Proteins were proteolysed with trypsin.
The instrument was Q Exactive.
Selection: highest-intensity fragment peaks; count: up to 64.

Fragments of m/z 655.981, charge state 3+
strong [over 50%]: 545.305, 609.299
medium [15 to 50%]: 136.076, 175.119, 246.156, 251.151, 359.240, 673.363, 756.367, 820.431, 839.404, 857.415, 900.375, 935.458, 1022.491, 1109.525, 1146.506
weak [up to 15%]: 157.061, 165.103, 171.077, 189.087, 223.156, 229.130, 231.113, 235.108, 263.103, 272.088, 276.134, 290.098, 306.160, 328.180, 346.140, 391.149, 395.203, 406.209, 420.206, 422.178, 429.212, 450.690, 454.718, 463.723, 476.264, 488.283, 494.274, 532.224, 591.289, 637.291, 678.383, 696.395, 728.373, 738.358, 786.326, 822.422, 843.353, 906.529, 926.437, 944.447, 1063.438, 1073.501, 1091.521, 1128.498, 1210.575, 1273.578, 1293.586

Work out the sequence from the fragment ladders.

The precursor sits at m/z 655.981 with charge 3+, so the neutral mass is 1964.921 Da.

y series | from C-terminus | start H2O + H+ (19.018):
y1 175.119: +156.101 = R
y2 246.156: +71.037 = A
y3 359.240: +113.084 = L/I
y4 488.283: +129.043 = E
y5 545.305: +57.022 = G
y6 673.363: +128.058 = Q
y7 820.431: +147.068 = F
y8 935.458: +115.027 = D
y9 1022.491: +87.033 = S
y10 1109.525: +87.034 = S
y11 1210.575: +101.050 = T
Intact peptide (MH+) less the final y ion: 755.35 = an unassigned stretch

b ladder as read from the N-terminus, with a proton (1.007) as the base:
b2 251.151: +250.144 = tentatively H + L/I, order unknown
b4 395.203: +144.052 = tentatively G + S, order unknown
b5 494.274: +99.071 = V
b6 609.299: +115.025 = D
b7 756.367: +147.068 = F
b8 857.415: +101.048 = T
b9 944.447: +87.032 = S
b11 1146.506: +202.059 = tentatively A + M, or D + S, order unknown
b12 1293.586: +147.080 = F

Putting the steps together: <250.144><144.052>VDFTSSDFQGELAR. This is not a full sequence. L stands for leucine or isoleucine, which have the same mass.

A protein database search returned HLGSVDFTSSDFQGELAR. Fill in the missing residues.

HL accounts for the 250.144 gap (calc. 250.143).
GS accounts for the 144.052 gap (calc. 144.053).
Its calculated mass is 1964.923 Da, and the precursor gives 1964.921.

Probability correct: 0.99
Assignments:
| m/z | ion |
|---|---|
| 171.077 | int TS-H2O |
| 175.119 | y1 |
| 189.087 | int TS |
| 223.156 | a2 |
| 229.130 | y2-NH3 |
| 235.108 | int DF-CO |
| 246.156 | y2 |
| 251.151 | b2 |
| 263.103 | int DF |
| 272.088 | int SSD-H2O |
| 276.134 | int FQ |
| 290.098 | int SSD |
| 328.180 | y6-H2O 2+ |
| 359.240 | y3 |
| 391.149 | int TSSD |
| 395.203 | b4 |
| 420.206 | b8-H2O 2+ |
| 429.212 | b8 2+ |
| 463.723 | b9-H2O 2+ |
| 476.264 | b5-H2O |
| 488.283 | y4 |
| 494.274 | b5 |
| 545.305 | y5 |
| 591.289 | b6-H2O |
| 609.299 | b6 |
| 673.363 | y6 |
| 728.373 | a7 |
| 738.358 | b7-H2O |
| 756.367 | b7 |
| 820.431 | y7 |
| 839.404 | b8-H2O |
| 857.415 | b8 |
| 926.437 | b9-H2O |
| 935.458 | y8 |
| 944.447 | b9 |
| 1022.491 | y9 |
| 1091.521 | y10-H2O |
| 1109.525 | y10 |
| 1128.498 | b11-H2O |
| 1146.506 | b11 |
| 1210.575 | y11 |
| 1293.586 | b12 |